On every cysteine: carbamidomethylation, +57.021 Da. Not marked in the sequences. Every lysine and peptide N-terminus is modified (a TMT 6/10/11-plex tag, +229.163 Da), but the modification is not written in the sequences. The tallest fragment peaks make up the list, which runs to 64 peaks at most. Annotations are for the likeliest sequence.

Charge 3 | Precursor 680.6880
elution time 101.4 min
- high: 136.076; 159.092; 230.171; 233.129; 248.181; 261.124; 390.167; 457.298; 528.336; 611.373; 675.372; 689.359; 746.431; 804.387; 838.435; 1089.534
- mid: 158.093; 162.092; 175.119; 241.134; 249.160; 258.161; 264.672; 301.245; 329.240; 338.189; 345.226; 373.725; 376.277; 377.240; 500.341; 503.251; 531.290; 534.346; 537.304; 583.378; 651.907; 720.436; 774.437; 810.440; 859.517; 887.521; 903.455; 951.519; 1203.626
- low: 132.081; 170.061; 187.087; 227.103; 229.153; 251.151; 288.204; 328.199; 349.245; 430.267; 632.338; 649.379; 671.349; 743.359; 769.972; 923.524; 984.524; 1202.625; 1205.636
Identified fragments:
175.119,y1
288.204,y2
345.226,y3
531.290,y5
632.338,y6
689.359,y7
804.387,y8
903.455,y9
1089.534,y10
1202.625,y11
329.240,b1
457.298,b2
528.336,b3
675.372,b4
838.435,b5
951.519,b6
158.093,y1-NH3
328.199,y3-NH3
671.349,y7-H2O
611.373,b4-CH4SO
774.437,b5-CH4SO
887.521,b6-CH4SO
301.245,a1
500.341,a3
810.440,a5
923.524,a6
136.076,immonium Y
159.092,immonium W
230.171,cleaved tag
Top candidate: VQAM(+15.99)YIWVDGTGEGLR
P(correct): 99%
PTMs: oxidation on M4
Monoisotopic mass: 2039.0349 Da
Intensity explained: 64%
Bonds covered: 14 of 15
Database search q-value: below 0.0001
From protein: Glutamine synthetase (Glul, P15105)
Position in protein: 26-41
Taxon: Mus musculus
Measured neutral mass: 2039.042 Da

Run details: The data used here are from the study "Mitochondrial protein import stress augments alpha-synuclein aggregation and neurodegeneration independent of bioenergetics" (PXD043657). The analysed material came from Mus musculus. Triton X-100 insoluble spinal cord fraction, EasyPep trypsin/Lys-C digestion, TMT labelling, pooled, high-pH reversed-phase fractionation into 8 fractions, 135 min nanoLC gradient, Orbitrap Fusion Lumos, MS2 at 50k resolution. Recorded for this sample: material: spinal cord, Triton X-100 insoluble fraction; extract: 0.5% Triton X-100 insoluble fraction. The proteins underwent trypsin digestion. The experiment used Orbitrap Fusion Lumos as its mass spectrometer.